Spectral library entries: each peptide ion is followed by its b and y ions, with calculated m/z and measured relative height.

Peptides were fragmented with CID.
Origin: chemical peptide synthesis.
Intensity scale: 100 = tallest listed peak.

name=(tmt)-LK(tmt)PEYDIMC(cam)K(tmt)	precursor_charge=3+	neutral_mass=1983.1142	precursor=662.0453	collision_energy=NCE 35
m/z,abundance,Ion
343.254,8,b1
350.760,8,b2++
376.276,9,y1
463.807,19,b4++
529.764,1,y6++
536.306,15,y2
545.339,6,b5++
594.286,1,y7++
602.853,100,b6++
667.347,7,y3
700.512,4,b2
724.915,11,b8++
780.431,28,y4
804.930,2,b9++
821.441,6,y9++
895.458,5,y5
926.608,1,b4
1058.521,6,y6
1204.698,2,b6
1284.617,7,y8
1317.782,1,b7

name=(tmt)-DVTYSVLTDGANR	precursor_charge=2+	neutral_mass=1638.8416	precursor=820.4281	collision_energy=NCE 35
m/z,abundance,Ion
345.197,24,b1
417.220,100,y4
444.266,14,b2
532.247,5,y5
545.313,14,b3
598.799,1,y11++
633.295,8,y6
708.377,16,b4
746.379,12,y7
795.409,21,b5
845.448,7,y8
894.477,23,b6
932.480,18,y9
1007.561,23,b7
1095.543,15,y10
1108.609,7,b8
1196.591,25,y11
1223.636,86,b9
1280.657,2,b10
1295.659,17,y12
1351.694,3,b11
1465.737,5,b12

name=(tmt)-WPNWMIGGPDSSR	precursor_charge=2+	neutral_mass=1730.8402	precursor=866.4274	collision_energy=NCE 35
m/z,abundance,Ion
349.183,23,y3
416.250,34,b1
561.263,2,y5
618.284,5,y6
627.345,4,b3
658.806,5,y12++
675.306,15,y7
788.390,10,y8
813.424,11,b4
919.430,11,y9
944.465,16,b5
1057.549,18,b6
1105.510,6,y10
1114.571,5,b7
1171.592,4,b8
1219.552,4,y11
1316.605,100,y12
1383.672,26,b10
1557.736,3,b12

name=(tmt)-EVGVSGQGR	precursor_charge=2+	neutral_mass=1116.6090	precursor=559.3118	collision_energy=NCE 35
m/z,abundance,Ion
175.119,43,y1
209.114,2,y4++
232.140,10,y2
252.630,8,y5++
302.164,2,y6++
330.675,5,y7++
359.213,83,b1
360.199,12,y3
380.209,5,y8++
417.220,18,y4
458.281,58,b2
504.252,35,y5
515.303,83,b3
603.321,12,y6
614.371,77,b4
660.342,70,y7
701.403,48,b5
758.425,22,b6
759.411,100,y8
886.483,40,b7
943.505,98,b8

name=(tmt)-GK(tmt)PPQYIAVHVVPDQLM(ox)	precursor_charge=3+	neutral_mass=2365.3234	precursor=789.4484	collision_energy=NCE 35
m/z,abundance,Ion
565.342,2,b6++
619.276,28,y5
621.884,3,b7++
644.450,2,b2
657.403,8,b8++
700.866,1,y12++
706.937,20,b9++
718.344,4,y6
775.466,10,b10++
825.001,45,b11++
874.535,100,b12++
954.471,1,y8
980.575,10,b14++
1044.604,11,b15++
1101.146,13,b16++
1412.867,3,b9

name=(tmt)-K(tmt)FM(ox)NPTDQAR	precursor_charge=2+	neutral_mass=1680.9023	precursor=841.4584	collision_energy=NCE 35
m/z,abundance,Ion
246.156,1,y2
374.215,100,y3
489.242,7,y4
587.428,32,b1
590.289,1,y5
654.855,10,b7++
687.342,31,y6
718.884,7,b8++
734.497,14,b2
754.403,14,b9++
801.385,36,y7
881.532,5,b3
948.420,4,y8
995.575,15,b4
1095.489,16,y9
1193.675,2,b6
1308.702,81,b7
1436.761,2,b8
1507.798,9,b9

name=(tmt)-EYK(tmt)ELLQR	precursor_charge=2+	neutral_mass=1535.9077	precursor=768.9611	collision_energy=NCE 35
m/z,abundance,Ion
303.178,6,y2
359.213,18,b1
416.262,9,y3
504.792,28,b4++
508.327,4,y6++
522.276,8,b2
529.346,67,y4
561.334,28,b5++
589.858,99,y7++
617.876,38,b6++
658.388,10,y5
681.905,100,b7++
879.534,15,b3
1008.577,57,b4
1015.646,10,y6
1121.661,12,b5
1178.709,24,y7
1234.745,15,b6
1362.803,44,b7

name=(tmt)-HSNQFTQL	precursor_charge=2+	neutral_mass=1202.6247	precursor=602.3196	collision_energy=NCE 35
m/z,abundance,Ion
260.160,10,y2
348.685,14,b4++
361.208,11,y3
367.229,4,b1
422.219,31,b5++
454.261,5,b2
472.743,30,b6++
508.277,7,y4
536.772,100,b7++
568.304,9,b3
636.335,2,y5
696.363,24,b4
750.378,1,y6
837.410,2,y7
843.431,43,b5
944.479,42,b6

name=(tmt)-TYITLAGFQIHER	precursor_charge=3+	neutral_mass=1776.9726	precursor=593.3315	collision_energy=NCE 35
m/z,abundance,Ion
175.119,7,y1
221.114,3,y3++
277.656,8,y4++
304.162,22,y2
331.218,4,b1
341.685,6,y5++
415.219,23,y6++
441.220,65,y3
443.730,56,y7++
479.249,48,y8++
494.281,15,b2
535.791,38,y9++
554.305,72,y4
586.315,21,y10++
607.365,29,b3
642.857,9,y11++
682.363,51,y5
708.413,69,b4
724.388,10,y12++
737.916,40,b11++
802.438,40,b12++
821.497,44,b5
829.432,31,y6
886.453,100,y7
892.534,32,b6
949.556,48,b7
957.490,43,y8
1070.574,3,y9
1096.624,4,b8
1224.683,6,b9
1337.767,7,b10

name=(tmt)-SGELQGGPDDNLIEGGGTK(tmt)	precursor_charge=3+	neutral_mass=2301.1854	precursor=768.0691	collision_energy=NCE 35
m/z,abundance,Ion
376.276,89,y1
389.219,11,y6++
445.761,11,y7++
477.323,53,y2
502.303,5,y8++
503.266,16,b3
534.345,58,y3
591.366,47,y4
616.350,26,b4
648.388,100,y5
674.351,11,y11++
722.878,21,y12++
744.409,68,b5
751.388,32,y13++
777.430,79,y6
779.899,11,y14++
801.430,26,b6
843.928,11,y15++
858.452,26,b7
890.514,32,y7
900.470,11,y16++
955.505,21,b8
964.992,100,y17++
993.503,5,y18++
1003.599,5,y8
1070.532,5,b9
1185.558,11,b10
1299.601,11,b11
1412.686,32,b12
1525.770,11,b13

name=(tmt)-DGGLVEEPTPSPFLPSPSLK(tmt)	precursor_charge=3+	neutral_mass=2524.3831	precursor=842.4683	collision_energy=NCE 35
m/z,abundance,Ion
245.184,1,y2++
337.226,6,y4++
345.197,1,b1
376.276,9,y1
429.268,22,y6++
485.810,5,y7++
489.360,3,y2
572.324,4,b4
576.392,3,y3
607.871,27,y9++
671.393,10,b5
673.445,15,y4
699.913,86,y11++
760.477,5,y5
798.964,34,y13++
800.435,23,b6
857.529,100,y6
863.485,4,y14++
928.006,6,y15++
929.478,45,b7
970.613,5,y7
1062.593,1,y18++
1091.104,2,y19++
1117.682,1,y8
1127.578,49,b9
1214.735,6,y9
1301.767,1,y10
1311.663,14,b11
1398.819,2,y11
1555.784,2,b13
1668.868,7,b14

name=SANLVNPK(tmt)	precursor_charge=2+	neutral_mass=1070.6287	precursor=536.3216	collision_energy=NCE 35
m/z,abundance,Ion
273.119,6,b3
343.724,2,y4++
376.276,14,y1
386.203,18,b4
400.266,5,y5++
457.287,100,y6++
473.328,81,y2
485.272,62,b5
587.371,90,y3
599.315,30,b6
686.440,20,y4
696.367,7,b7
799.524,7,y5
913.567,5,y6

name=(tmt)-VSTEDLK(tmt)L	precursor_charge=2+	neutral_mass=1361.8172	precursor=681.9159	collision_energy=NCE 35
m/z,abundance,Ion
329.239,22,b1
416.271,7,b2
489.360,17,y2
517.318,6,b3
602.444,100,y3
616.369,89,b7++
646.361,19,b4
717.471,15,y4
761.388,98,b5
846.513,10,y5
874.472,11,b6
947.561,10,y6
1034.593,51,y7

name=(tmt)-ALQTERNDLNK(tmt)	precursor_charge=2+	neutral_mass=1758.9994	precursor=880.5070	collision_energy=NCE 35
m/z,abundance,Ion
301.207,6,b1
376.276,17,y1
414.291,6,b2
490.319,8,y2
494.790,6,y6++
542.350,9,b3
579.309,12,b8++
603.403,83,y3
635.851,3,b9++
643.398,5,b4
673.865,3,y9++
692.873,12,b10++
718.430,9,y4
730.407,8,y10++
772.440,21,b5
832.473,17,y5
928.541,6,b6
988.574,21,y6
1042.584,5,b7
1117.616,3,y7
1157.611,100,b8
1218.664,6,y8
1270.695,8,b9
1346.723,3,y9
1384.738,11,b10
1459.807,5,y10